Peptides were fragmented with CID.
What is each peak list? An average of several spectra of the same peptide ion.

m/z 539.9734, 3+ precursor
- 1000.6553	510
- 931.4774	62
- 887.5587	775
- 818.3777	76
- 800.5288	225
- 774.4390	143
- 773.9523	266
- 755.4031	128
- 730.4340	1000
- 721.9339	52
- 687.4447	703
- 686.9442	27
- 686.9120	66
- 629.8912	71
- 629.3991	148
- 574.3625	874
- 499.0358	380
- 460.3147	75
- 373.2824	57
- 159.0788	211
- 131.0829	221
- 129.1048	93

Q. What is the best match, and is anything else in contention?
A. {"ASSDEKLSLLNSLLK": "firm"}

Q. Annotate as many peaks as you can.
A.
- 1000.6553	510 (y9+)
- 931.4774	62 (b9+)
- 887.5587	775 (y8+)
- 818.3777	76 (b8+)
- 800.5288	225 (y7+)
- 774.4390	143 (unknown)
- 773.9523	266 (y14++)
- 755.4031	128 (unknown)
- 730.4340	1000 (y13++)
- 721.9339	52 (unknown)
- 687.4447	703 (y6+)
- 686.9442	27 (unknown)
- 686.9120	66 (y12++)
- 629.8912	71 (y11++ isotope)
- 629.3991	148 (y11++)
- 574.3625	874 (y5+)
- 499.0358	380 (unknown)
- 460.3147	75 (y4+)
- 373.2824	57 (y3+)
- 159.0788	211 (b2+)
- 131.0829	221 (a2+)
- 129.1048	93 (y1-H2O+)

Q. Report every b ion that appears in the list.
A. b2, b8 and b9.